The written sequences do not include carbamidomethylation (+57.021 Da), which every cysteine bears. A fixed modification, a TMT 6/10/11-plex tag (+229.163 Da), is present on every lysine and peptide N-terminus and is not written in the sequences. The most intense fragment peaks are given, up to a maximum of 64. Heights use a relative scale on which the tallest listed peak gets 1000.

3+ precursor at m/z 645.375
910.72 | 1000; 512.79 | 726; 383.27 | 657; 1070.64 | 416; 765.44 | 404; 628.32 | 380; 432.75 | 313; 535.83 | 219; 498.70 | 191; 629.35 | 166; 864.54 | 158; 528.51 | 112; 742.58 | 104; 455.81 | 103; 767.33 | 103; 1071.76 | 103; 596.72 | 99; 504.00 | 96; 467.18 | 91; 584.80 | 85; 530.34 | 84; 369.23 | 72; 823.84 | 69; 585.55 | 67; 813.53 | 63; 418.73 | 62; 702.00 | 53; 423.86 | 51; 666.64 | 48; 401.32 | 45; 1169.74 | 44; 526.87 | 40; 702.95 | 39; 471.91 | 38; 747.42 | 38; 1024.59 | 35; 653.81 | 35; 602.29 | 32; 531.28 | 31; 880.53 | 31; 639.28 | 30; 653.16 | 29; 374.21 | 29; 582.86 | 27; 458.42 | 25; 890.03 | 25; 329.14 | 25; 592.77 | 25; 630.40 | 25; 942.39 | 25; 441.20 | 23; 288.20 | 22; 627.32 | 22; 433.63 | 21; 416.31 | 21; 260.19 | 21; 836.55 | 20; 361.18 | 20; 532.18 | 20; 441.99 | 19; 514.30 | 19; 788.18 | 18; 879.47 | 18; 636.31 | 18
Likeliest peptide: IGIDHVCPALVELLR [very strong]
Modifications: only the fixed ones | Chemical formula: C84[13C]4H149N22[15N]O23S | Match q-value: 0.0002 | From protein: Uncharacterized protein (PAPYR_7483, A0ABQ8UD57) | Taxon: Paratrimastix pyriformis | Order not fixed by the main ion series: I1-D4, L10-V11
Matched peaks:
  288.20 y2
  383.27 y3-H2O or b5²⁺
  401.32 y3
  432.75 b6²⁺
  455.81 y8²⁺
  504.00 b7-H2O²⁺
  512.79 b7²⁺
  530.34 y4
  531.28 y4 13C
  535.83 y9²⁺
  585.55 y10²⁺
  596.72 b9²⁺
  628.32 b4
  742.58 y6
  747.42 b5-H2O
  765.44 b5
  767.33 b12²⁺
  813.53 y7
  864.54 b6
  880.53 b14²⁺
  910.72 y8
  1024.59 b7
  1070.64 y9
  1071.76 y9 13C
  1169.74 y10

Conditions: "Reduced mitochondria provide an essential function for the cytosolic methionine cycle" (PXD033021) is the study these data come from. Species: Paratrimastix pyriformis. Recorded for this sample: material: cells; tmt channels: differential centrifugation subcellular fractions (LOPIT). Proteolytic enzyme: trypsin. Measured on Orbitrap Fusion (CID). Low-resolution MS/MS; allow 0.5 m/z on fragment masses.